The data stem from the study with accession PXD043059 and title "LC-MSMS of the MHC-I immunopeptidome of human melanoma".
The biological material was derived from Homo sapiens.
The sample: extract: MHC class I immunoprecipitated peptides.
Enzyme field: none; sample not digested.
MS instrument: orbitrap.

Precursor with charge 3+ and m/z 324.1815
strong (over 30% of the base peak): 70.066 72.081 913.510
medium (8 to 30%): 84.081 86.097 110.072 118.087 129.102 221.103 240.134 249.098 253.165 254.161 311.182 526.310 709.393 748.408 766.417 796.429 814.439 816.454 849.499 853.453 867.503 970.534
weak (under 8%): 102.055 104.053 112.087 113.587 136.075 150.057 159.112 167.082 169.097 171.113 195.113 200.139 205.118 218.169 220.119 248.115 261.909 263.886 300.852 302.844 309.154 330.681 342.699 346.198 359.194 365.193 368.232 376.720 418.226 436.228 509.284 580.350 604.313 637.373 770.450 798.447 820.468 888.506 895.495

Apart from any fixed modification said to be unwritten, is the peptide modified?
No reportable modification.

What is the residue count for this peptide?
9 residues.

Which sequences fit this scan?
GPRPTKESV (99%)

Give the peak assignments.
118.087 = y1+ | 205.118 = y2+ | 330.681 = y6++ | 816.454 = y7+ | 913.510 = y8+ | 311.182 = b3+ | 509.284 = b5+ | 637.373 = b6+ | 766.417 = b7+ | 853.453 = b8+ | 798.447 = y7-H2O+ | 895.495 = y8-H2O+ | 748.408 = b7-H2O+ | 418.226 = b8-H2O++ | 970.534 = prec+ | 254.161 = int. PR | 359.194 = int. TKE | 709.393 = int. PRPTKE | 70.066 = imm. P | 72.081 = imm. V | 84.081 = imm. K-NH3 | 102.055 = imm. E | 112.087 = imm. R-NH3

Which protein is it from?
Probable fibrosin-1 (FBRS, Q9HAH7), residues 293 to 301.

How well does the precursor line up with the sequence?
Calculated m/z 324.1821 implies an error of -1.7 ppm.

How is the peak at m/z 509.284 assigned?
m/z 509.284 is assigned as b5+, that is, the first 5 residues (GPRPT), charge 1+.

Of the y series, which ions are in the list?
y1, y2, y6, y7 and y8.